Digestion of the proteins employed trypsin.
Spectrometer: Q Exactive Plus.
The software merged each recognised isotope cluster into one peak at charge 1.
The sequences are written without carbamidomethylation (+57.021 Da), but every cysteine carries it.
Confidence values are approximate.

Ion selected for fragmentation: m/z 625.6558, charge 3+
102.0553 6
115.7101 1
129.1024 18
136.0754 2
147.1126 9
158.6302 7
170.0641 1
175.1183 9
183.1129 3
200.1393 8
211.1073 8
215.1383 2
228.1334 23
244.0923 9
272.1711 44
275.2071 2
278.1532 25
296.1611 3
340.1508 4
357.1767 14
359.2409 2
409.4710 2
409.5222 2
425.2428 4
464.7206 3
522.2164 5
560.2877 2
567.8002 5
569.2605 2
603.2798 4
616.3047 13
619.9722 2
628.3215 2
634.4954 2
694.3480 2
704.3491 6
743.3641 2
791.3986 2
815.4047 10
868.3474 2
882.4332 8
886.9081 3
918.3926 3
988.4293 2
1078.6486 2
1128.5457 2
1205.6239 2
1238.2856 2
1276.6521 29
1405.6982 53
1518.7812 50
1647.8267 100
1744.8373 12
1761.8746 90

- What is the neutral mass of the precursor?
  1873.946 Da, i.e. (m/z − 1.00728) × 3.

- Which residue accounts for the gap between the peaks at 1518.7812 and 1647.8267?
  A residue mass of 129.0426, that of glutamate (E), matches the observed gap of 129.0455.

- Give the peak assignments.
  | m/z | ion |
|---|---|
| 102.0553 | imm E |
| 129.1024 | y1-H2O |
| 147.1126 | y1 |
| 200.1393 | a2 |
| 211.1073 | b2-NH3 |
| 228.1334 | b2 |
| 244.0923 | internal-NE |
| 278.1532 | y2 |
| 340.1508 | b3-NH3 |
| 357.1767 | b3 |
| 522.2164 | y4 |
| 567.8002 | y9++ |
| 619.9722 | precursor-NH3+++ |
| 694.3480 | y12-H2O++ |
| 815.4047 | y14-H2O++ |
| 1205.6239 | y10 |
| 1276.6521 | y11 |
| 1405.6982 | y12 |
| 1518.7812 | y13 |
| 1647.8267 | y14 |
| 1744.8373 | y15-NH3 |
| 1761.8746 | y15 |

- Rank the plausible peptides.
  INELEAALQKKDEDMK
Reliability: 0.99
Next best: none in contention

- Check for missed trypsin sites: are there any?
  Missed cleavage count: 2; located after K10 and K11.

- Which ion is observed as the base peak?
  You are looking at y14 at m/z 1647.8267, which corresponds to the last 14 residues (ELEAALQKKDEDMK), charge 1+.

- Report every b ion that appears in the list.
  b2 and b3.